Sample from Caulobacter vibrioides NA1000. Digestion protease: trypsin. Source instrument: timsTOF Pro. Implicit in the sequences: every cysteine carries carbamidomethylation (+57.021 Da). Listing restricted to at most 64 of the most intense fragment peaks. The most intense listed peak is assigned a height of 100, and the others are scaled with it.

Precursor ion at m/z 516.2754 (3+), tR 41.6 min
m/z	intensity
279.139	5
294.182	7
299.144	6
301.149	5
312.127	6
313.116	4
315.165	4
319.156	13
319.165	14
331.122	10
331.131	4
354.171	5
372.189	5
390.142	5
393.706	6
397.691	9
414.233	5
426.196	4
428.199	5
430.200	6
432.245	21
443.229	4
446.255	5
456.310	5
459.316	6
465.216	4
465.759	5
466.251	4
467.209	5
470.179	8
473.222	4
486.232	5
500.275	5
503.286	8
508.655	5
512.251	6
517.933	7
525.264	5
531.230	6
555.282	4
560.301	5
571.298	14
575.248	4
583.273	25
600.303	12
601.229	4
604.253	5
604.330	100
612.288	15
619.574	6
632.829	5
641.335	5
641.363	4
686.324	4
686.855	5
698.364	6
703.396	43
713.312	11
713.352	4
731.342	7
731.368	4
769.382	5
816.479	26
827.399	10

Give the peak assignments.
319.17  y3
432.25  y4
503.29  y5
604.33  y6
703.40  y7
816.48  y8
600.30  b6
731.34  b7
301.15  y3-H2O
414.23  y4-H2O
465.76  y9-NH3 2+
686.86  y13-H2O 2+
470.18  b5-NH3
583.27  b6-NH3
827.40  b8-NH3
315.17  int(NSL)

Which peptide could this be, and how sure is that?
GVENSLMLVTALN(deam)GK (confidence 95%)

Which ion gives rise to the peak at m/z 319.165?
m/z 319.165: y3, the last 3 residues (NGK), charge 1+.